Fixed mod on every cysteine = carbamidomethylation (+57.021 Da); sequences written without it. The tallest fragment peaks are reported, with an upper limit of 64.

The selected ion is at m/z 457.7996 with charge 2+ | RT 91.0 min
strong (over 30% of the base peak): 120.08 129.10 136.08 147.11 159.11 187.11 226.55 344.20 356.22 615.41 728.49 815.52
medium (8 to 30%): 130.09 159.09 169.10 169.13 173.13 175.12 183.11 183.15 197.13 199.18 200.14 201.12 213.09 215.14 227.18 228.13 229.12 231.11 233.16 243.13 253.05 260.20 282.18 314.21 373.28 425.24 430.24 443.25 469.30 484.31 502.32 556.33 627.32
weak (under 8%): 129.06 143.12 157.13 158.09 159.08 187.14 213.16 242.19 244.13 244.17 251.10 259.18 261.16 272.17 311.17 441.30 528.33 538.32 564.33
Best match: VSLLELLK [almost certain]
Molecular formula: C43H79N9O12 | Precursor mass error: -0.2 ppm | Intensity explained: 41% | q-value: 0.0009 | Precursor neutral mass: 913.585 Da | Order taken from the database: none
Explained peaks: 147.11 is y1; 260.20 is y2; 373.28 is y3; 502.32 is y4; 615.41 is y5; 728.49 is y6; 815.52 is y7; 187.11 is b2; 129.10 is y1-18; 130.09 is y1-17; 242.19 is y2-18; 484.31 is y4-18; 169.10 is b2-18; 282.18 is b3-18; 159.11 is a2; 314.21 is internal SLL; 356.22 is internal LLE; 443.25 is internal SLLE; 469.30 is internal LLEL

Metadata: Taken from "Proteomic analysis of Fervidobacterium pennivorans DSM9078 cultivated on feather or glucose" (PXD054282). The sample was sourced from Fervidobacterium pennivorans DSM 9078. Conditions of this sample: strain: DSM 9078; genome: CP003260. The protease used was trypsin. The measurements were made on Orbitrap Exploris 480.